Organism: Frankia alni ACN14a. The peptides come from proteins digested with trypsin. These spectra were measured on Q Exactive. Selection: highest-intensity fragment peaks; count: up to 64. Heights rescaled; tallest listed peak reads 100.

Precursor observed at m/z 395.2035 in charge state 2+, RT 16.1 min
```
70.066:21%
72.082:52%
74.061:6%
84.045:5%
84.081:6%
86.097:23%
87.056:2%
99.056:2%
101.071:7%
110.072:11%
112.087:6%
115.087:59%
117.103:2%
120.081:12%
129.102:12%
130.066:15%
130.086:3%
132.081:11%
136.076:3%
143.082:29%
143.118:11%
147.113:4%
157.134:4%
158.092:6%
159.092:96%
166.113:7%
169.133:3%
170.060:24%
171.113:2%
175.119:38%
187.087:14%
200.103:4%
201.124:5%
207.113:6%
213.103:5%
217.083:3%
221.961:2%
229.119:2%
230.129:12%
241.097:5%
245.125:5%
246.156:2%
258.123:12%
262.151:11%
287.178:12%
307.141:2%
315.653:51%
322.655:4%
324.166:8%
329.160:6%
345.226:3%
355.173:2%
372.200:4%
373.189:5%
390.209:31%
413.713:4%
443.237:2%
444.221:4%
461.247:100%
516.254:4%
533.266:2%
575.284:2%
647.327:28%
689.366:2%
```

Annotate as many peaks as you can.
175.12 y1; 262.15 y2; 390.21 y3; 461.25 y4; 647.33 y5; 324.17 y5^2; 143.08 b2; 329.16 b3; 158.09 y1-NH3; 245.13 y2-NH3; 372.20 y3-H2O; 443.24 y4-H2O; 444.22 y4-NH3; 315.65 y5-NH3^2; 115.09 a2; 200.10 AQ internal; 230.13 AW-CO internal; 258.12 AW internal; 84.05 imm(Q-NH3); 101.07 imm(Q); 112.09 imm(R-NH3); 159.09 imm(W)

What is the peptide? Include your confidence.
AAWAQSR 99%

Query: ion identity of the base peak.
m/z 461.247 corresponds to y4, i.e. the last 4 residues (AQSR), charge 1+.

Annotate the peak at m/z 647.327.
Identity of m/z 647.327: y5 - the last 5 residues (WAQSR), charge 1+.